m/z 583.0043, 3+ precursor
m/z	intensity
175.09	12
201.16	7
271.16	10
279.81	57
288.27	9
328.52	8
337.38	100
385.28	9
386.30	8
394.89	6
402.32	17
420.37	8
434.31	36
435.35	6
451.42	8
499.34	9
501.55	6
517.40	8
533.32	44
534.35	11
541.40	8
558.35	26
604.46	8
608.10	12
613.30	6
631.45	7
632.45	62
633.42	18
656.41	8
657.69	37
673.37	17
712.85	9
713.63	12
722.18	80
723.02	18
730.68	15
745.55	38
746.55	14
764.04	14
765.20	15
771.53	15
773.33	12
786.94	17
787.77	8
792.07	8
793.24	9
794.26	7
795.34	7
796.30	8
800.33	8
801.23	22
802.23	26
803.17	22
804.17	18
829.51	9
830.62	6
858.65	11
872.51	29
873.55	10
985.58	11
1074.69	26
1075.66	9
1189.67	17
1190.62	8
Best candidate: (itraq8)-EVVLLTDDRNLR
Reliability: near certain
Modified residues: an iTRAQ 8-plex tag on the N-terminus; Elemental formula: C68[13C]7H131N22[15N]O24; Bond coverage: 11 of 11; Residues whose order the peaks leave open: none
Marked peaks: 175.09 is y1, 279.81 is y4 2+, 288.27 is y2, 337.38 is y5 2+, 385.28 is y3-NH3, 394.89 is y6 2+, 402.32 is y3, 434.31 is b1, 435.35 is b1 isotope, 533.32 is b2, 534.35 is b2 isotope, 541.40 is y4-NH3, 558.35 is y4, 604.46 is a3, 608.10 is y10 2+, 632.45 is b3, 633.42 is b3 isotope, 656.41 is y5-NH3, 657.69 is y11 2+, 673.37 is y5 or b9 2+, 730.68 is b10 2+, 745.55 is b4, 746.55 is b4 isotope, 786.94 is b11 2+, 858.65 is b5, 872.51 is y7-NH3, 873.55 is y7-NH3 isotope, 985.58 is y8-NH3, 1074.69 is b7, 1075.66 is b7 isotope, 1189.67 is b8, 1190.62 is b8 isotope

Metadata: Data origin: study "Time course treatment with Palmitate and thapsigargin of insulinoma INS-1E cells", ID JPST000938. Sample source (organism): Rattus rattus. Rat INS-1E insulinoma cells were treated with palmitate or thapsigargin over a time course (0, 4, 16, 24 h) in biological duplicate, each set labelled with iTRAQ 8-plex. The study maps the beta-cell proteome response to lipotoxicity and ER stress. The sample: material: INS-1E insulinoma cells; strain: INS-1E. Protein cleavage by trypsin. Instrument and fragmentation method: LTQ Orbitrap Velos, CID. Fragments were measured at unit resolution, so match them within 0.5 m/z.